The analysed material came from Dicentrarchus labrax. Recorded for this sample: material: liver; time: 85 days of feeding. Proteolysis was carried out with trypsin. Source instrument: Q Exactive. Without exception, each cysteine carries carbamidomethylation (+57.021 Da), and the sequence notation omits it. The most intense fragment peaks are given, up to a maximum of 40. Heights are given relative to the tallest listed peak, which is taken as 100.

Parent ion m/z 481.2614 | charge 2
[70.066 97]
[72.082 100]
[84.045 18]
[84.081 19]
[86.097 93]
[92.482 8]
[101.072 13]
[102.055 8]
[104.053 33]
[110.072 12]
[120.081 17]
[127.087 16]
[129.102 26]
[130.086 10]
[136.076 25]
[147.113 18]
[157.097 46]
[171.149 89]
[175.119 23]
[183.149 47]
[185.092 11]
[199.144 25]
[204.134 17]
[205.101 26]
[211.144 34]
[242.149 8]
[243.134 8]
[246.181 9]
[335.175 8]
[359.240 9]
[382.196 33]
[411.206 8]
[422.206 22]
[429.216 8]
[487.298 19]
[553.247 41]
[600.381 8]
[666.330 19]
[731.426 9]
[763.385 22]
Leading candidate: VVPLMSMGK
Confidence in the match: fairly high
Modifications: none; Molecular formula: C42H76N10O11S2; Precursor mass error: -5.6 ppm; Explained intensity: 72%; Cleavages seen: 7 of 8; Protein match: NADH dehydrogenase [ubiquinone] 1 alpha subcomplex subunit 9, mitochondrial (ndufa9a, A0A8C4H288); Protein positions: 231-239; Protein's organism: Dicentrarchus labrax
Labelled peaks: 147.113: y1; 204.134: y2; 335.175: y3; 422.206: y4; 553.247: y5; 666.330: y6; 763.385: y7; 382.196: y7++; 199.144: b2; 129.102: y1-H2O; 130.086: y1-NH3; 171.149: a2; 183.149: PL-CO internal; 211.144: PL internal; 429.216: PLMS internal; 70.066: imm. P; 72.082: imm. V; 84.081: imm. K-NH3; 86.097: imm. L/I; 104.053: imm. M